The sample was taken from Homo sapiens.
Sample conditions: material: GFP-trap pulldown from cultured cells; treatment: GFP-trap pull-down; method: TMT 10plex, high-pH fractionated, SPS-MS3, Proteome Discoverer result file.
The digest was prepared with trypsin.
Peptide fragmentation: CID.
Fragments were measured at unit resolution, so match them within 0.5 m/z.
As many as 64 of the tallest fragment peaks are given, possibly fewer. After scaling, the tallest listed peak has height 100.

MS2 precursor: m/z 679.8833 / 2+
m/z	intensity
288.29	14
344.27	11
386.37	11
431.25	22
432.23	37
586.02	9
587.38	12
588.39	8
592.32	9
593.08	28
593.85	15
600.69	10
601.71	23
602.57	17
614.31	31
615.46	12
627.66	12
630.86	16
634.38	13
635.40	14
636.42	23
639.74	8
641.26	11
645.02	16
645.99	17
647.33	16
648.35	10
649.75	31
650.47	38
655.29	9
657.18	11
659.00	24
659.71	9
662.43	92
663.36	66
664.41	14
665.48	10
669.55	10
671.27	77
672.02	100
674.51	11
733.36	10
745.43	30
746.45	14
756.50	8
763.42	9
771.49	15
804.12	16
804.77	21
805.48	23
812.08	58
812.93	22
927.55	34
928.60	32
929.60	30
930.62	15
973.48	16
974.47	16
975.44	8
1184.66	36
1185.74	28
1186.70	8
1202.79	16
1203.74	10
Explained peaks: 386.37 b1, 432.23 y3, 614.31 b3, 615.46 b3 isotope, 671.27 p-H2O²⁺, 674.51 y5, 745.43 y6, 746.45 y6 isotope, 927.55 b6, 973.48 y8, 1184.66 b8, 1185.74 b8 isotope
Proposed sequence: (tmt)-RVEALEQER 90%
Error: +0.3 ppm | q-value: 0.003 | Source protein: TBC1 domain family member 2A (TBC1D2, Q9BYX2) | Protein positions: 375-383 | Neutral mass: 1357.752 Da